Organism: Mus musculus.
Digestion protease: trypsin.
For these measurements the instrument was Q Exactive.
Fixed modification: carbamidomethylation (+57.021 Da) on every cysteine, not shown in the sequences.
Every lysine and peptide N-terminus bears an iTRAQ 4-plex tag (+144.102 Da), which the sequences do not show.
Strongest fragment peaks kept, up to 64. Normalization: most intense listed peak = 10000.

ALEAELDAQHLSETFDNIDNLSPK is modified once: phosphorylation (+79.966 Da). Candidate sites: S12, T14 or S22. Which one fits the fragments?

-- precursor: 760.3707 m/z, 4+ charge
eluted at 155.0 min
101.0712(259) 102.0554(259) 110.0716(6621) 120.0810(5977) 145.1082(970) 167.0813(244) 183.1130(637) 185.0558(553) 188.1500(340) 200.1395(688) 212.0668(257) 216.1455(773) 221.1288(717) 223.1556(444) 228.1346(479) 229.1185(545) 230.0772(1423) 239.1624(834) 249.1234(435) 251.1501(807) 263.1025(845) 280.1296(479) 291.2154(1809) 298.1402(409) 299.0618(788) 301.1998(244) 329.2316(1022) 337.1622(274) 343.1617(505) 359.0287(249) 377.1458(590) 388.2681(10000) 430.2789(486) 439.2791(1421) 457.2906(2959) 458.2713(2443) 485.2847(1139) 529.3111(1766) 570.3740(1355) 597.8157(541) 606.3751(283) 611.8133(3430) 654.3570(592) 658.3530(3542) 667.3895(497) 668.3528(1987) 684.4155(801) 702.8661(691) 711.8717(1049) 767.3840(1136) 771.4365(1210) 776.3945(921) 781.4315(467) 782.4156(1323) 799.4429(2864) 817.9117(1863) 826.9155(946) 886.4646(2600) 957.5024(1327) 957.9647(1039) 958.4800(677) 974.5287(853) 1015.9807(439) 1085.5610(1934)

Site = S22; peptide = ALEAELDAQHLSETFDNIDNLS(ph)PK. The fragment evidence, b14²⁺ at 826.9155 and b16²⁺ at 957.9647, agrees with S22 but not with T14. The site that agrees with b12²⁺ at 711.8717, b14²⁺ at 826.9155 and b16²⁺ at 957.9647 is S22 and not S12.

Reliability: 99%
Annotation: {"y1": 291.2154, "y2": 388.2681, "y4": 668.3528, "b1": 216.1455, "b2": 329.2316, "b3": 458.2713, "b4": 529.3111, "b5": 658.3530, "b6": 771.4365, "b7": 886.4646, "b8": 957.5024, "b9": 1085.5610, "b10²⁺": 611.8133, "b12²⁺": 711.8717, "b13²⁺": 776.3945, "b14²⁺": 826.9155, "b16²⁺": 957.9647, "y3-H3PO4": 457.2906, "y4-H3PO4": 570.3740, "y5-H3PO4": 684.4155, "y6-H3PO4": 799.4429, "b12-H2O²⁺": 702.8661, "b13-H2O²⁺": 767.3840, "b14-H2O²⁺": 817.9117, "a1": 188.1500, "a3": 430.2789, "internal NI-CO": 200.1395, "internal TF-CO": 221.1288, "internal HL-CO": 223.1556, "internal NI": 228.1346, "internal LD": 229.1185, "internal DN": 230.0772, "internal TF": 249.1234, "internal HL": 251.1501, "internal FD": 263.1025, "internal AQH": 337.1622, "internal DNI": 343.1617, "internal FDN": 377.1458, "imm(Q)": 101.0712, "imm(E)": 102.0554, "imm(H)": 110.0716, "imm(F)": 120.0810, "whole tag": 145.1082}